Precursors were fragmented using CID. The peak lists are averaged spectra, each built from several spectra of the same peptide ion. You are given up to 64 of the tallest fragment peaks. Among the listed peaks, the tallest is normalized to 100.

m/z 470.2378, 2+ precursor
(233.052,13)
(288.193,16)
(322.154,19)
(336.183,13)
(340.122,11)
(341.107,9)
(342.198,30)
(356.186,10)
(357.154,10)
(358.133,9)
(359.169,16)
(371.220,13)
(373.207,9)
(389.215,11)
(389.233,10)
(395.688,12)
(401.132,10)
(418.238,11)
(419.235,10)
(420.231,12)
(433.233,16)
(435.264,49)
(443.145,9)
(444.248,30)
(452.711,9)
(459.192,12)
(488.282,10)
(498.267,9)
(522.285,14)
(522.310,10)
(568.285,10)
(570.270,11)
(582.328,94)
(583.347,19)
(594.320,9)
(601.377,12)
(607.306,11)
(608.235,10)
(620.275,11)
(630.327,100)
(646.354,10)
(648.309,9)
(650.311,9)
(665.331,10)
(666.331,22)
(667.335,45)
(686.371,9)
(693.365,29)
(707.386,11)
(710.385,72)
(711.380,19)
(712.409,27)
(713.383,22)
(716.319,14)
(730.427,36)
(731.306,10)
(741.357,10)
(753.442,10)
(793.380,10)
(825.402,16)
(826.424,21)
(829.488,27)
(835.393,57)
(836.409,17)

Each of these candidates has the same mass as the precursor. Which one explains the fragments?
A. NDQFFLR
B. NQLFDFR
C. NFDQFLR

Option A.

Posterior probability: 0.99
Peak identities:
| m/z | ion |
|---|---|
| 582.328 | y4 |
| 710.385 | y5 |
| 435.264 | y3 |
| 693.365 | y5-NH3 |
| 711.380 | y5 isotope |
| 825.402 | y6 |
| 288.193 | y2 |
| 418.238 | y3-NH3 |
| 340.122 | b3-H2O |
| 341.107 | b3-NH3 |
| 358.133 | b3 |